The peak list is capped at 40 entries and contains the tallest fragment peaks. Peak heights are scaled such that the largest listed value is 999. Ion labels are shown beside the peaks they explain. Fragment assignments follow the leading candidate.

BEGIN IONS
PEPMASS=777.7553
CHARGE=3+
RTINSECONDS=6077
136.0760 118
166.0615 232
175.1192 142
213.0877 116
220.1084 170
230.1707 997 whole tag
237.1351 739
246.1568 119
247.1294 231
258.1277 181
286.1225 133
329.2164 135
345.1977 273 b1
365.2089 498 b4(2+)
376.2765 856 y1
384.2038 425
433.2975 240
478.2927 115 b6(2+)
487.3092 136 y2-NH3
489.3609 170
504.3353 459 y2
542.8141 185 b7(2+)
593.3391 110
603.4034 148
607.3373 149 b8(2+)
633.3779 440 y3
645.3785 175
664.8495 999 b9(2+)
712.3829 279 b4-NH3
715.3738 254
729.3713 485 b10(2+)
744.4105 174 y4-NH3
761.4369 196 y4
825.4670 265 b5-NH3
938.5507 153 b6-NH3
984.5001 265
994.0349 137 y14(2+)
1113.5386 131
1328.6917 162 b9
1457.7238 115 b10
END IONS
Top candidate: (tmt)-DIRDLLEEDELQEQK(tmt)
Est. probability: 99%
Molecular formula: C94[13C]8H169N23[15N]2O36
Precursor mass error: +3.0 ppm
Cleavages seen: 11 of 14
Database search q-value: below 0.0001
From protein: Tyrosine-protein phosphatase non-receptor type 23 (Ptpn23, Q6PB44)
Location: 458-472
Stretches of unproven order: I2-D4

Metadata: The biological material was derived from Mus musculus. Digestion of the proteins employed trypsin. Instrument used: Orbitrap Fusion Lumos.